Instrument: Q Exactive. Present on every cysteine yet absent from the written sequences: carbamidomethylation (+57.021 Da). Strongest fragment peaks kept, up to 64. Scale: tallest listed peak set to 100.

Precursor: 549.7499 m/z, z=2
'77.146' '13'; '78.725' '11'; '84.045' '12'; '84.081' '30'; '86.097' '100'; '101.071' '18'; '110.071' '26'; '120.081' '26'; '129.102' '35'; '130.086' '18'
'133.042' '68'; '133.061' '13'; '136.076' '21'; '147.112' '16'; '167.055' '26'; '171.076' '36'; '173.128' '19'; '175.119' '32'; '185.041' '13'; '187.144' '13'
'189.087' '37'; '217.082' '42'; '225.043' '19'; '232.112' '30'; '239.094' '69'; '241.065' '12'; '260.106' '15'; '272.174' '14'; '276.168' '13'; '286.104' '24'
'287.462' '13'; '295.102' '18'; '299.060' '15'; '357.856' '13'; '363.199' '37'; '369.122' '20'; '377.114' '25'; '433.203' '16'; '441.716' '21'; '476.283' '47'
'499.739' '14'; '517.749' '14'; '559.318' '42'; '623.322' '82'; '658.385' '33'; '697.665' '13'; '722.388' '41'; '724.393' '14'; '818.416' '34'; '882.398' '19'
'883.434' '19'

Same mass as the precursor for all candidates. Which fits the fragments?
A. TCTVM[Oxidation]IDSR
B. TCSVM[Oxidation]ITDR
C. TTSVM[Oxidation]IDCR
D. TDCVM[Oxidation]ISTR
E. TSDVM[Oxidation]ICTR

D.

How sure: very strong
Fragment ions: 175.119: y(1), 276.168: y(2), 363.199: y(3), 476.283: y(4), 623.322: y(5), 722.388: y(6), 441.716: y(7)^2, 217.082: b(2), 377.114: b(3), 559.318: y(5)-CH4SO, 658.385: y(6)-CH4SO, 818.416: y(7)-CH4SO, 433.203: y(7)-NH3^2, 189.087: a(2), 517.749: parent-CH4SO^2, 86.097: immonium L/I, 133.042: immonium C(cam)